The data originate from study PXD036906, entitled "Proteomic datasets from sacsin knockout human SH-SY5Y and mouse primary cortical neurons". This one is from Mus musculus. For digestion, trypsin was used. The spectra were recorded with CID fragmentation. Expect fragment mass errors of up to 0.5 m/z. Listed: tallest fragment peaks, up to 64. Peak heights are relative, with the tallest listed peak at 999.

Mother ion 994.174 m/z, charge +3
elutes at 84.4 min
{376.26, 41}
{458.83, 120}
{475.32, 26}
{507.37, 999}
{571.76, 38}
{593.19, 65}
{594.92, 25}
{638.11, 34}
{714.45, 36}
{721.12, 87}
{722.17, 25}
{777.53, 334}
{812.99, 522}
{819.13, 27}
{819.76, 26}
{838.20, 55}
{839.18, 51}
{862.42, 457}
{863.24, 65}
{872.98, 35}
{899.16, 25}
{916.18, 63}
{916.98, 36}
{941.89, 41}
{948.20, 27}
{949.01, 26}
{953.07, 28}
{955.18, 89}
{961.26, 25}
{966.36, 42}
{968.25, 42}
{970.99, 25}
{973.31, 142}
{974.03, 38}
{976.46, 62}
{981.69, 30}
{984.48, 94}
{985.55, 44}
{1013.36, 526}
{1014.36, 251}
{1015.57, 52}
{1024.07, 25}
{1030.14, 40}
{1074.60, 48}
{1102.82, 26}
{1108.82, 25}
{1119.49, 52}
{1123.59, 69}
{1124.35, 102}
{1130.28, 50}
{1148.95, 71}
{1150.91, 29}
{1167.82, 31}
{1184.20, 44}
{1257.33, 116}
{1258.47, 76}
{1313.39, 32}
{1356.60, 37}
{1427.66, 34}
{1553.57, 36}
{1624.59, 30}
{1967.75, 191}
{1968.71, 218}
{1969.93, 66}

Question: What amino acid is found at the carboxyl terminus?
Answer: Lysine, symbol K.

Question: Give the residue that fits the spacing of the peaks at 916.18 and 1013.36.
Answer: Subtraction gives 97.18, which matches the residue mass of proline (P) (97.05).

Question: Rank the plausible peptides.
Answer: [TMT6plex]-SYSASIQAFQQIAVDEPPPEGC[Carbamidomethyl]K[TMT6plex]
Chance of being right: 0.99
Runners-up: none

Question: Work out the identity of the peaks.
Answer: y6 2+ at 458.83, y7 2+ at 507.37, y8 2+ at 571.76, y3 at 593.19, b4 at 638.11, b11 2+ at 721.12, b12 2+ at 777.53, b13 2+ at 812.99, y5 at 819.13, b6 at 838.20, b14 2+ at 862.42, y6 at 916.18, y6 isotope at 916.98, b7-H2O at 948.20, b7 at 966.36, b16 2+ at 984.48, y7 at 1013.36, y7 isotope at 1014.36, y18-H2O 2+ at 1119.49, y8-H2O at 1124.35, y9 at 1257.33, y9 isotope at 1258.47, y10 at 1356.60, b12 at 1553.57, b13 at 1624.59, b16 at 1967.75, b16 isotope at 1968.71

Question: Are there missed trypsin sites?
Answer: Count: 0.

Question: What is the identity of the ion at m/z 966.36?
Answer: At m/z 966.36 the ion is b7, which denotes the first 7 residues (SYSASIQ), charge 1+.

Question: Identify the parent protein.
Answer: UDP-glucose:glycoprotein glucosyltransferase 1 (Uggt1, Q6P5E4), residues 126 to 148.